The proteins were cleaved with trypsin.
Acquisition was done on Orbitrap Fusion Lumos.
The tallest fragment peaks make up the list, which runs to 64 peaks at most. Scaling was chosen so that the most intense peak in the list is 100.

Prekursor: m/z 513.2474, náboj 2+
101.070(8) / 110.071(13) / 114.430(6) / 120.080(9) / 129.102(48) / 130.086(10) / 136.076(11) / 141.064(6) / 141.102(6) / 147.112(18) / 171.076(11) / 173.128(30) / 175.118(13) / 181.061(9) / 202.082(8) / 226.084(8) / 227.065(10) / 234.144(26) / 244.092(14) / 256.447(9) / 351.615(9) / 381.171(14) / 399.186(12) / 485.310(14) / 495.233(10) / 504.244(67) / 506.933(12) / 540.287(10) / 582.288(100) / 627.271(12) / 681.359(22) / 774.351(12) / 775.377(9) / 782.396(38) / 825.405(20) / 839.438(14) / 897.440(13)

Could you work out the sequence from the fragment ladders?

From precursor m/z 513.2474 and charge 2+, the neutral mass comes to 1024.480 Da.

y series, C-terminal end first, starting from the mass of water plus a proton (19.018):
y1 147.112: +128.094 = K
y2 234.144: +87.032 = S
y 582.288: +348.144 = a gap that this step does not resolve
y 681.359: +99.071 = V
y 782.396: +101.037 = T
y 897.440: +115.044 = D
Taking the last y ion from MH+ leaves 128.05 = Q

Together the steps give QDTV[gap 348.144]SK, with each open stretch written as its mass.

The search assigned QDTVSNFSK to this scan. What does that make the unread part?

The gap of 348.144 is SNF, calculated 348.143.
Peptide mass: 1024.483 Da (calculated).

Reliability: very strong
Assigned peaks: 101.07 (a1); 120.08 (imm F); 129.10 (y1-H2O); 130.09 (y1-NH3); 147.11 (y1); 202.08 (internal-SN); 226.08 (b2-H2O); 227.07 (b2-NH3); 234.14 (y2); 244.09 (b2); 504.24 (p-H2O^2+); 582.29 (y5); 627.27 (b6-H2O); 681.36 (y6); 774.35 (b7-H2O); 782.40 (y7); 897.44 (y8)